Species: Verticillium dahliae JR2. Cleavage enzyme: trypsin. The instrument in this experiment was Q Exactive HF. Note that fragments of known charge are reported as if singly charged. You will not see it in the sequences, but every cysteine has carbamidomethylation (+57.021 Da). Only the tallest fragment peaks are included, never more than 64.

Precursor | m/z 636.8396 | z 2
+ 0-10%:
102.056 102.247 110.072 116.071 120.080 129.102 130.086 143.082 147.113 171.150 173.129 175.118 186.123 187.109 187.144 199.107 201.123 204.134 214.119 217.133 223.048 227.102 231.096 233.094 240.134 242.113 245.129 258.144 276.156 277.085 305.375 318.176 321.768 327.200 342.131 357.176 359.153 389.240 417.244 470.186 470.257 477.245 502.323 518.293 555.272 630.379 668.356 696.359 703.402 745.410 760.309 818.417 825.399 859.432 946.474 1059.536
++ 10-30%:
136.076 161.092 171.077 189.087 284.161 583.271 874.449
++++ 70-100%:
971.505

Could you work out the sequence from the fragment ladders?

Charge 2+ and m/z 636.8396 put the neutral mass of the precursor at 1271.665 Da.

y series, read from the C-terminus, starting from water plus a proton (19.018):
y1 147.113: +128.095 = K
y2 276.156: +129.043 = E
y3 389.240: +113.084 = L/I
y4 502.323: +113.083 = L/I
y5 630.379: +128.056 = Q
y6 745.410: +115.031 = D
y7 874.449: +129.039 = E
y8 971.505: +97.056 = P
MH+ exceeds the last y ion by 301.17, corresponding to an unread stretch

So far the sequence reads (301.17 Da)PEDQLLEK, with masses in place of the unread parts. I and L are not distinguished.

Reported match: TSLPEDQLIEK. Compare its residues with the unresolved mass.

301.17 Da is TSL, whose residues add up to 301.164.
Peptide mass: 1271.661 Da (calculated).

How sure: 99%
Matched peaks: Imm-E = 102.056, y1-18 = 129.102, y1-17 = 130.086, y1 = 147.113, a2 = 161.092, b2-18 = 171.077, internal SL-28 = 173.129, b2 = 189.087, internal PE-28 = 199.107, internal SL = 201.123, internal PE = 227.102, y2-18 = 258.144, y2 = 276.156, b3-18 = 284.161, internal PED = 342.131, internal DQL = 357.176, y3 = 389.240, internal PEDQ = 470.186, y4 = 502.323, internal PEDQL = 583.271, y5 = 630.379, internal PEDQLI = 696.359, y6 = 745.410, y7 = 874.449, y8 = 971.505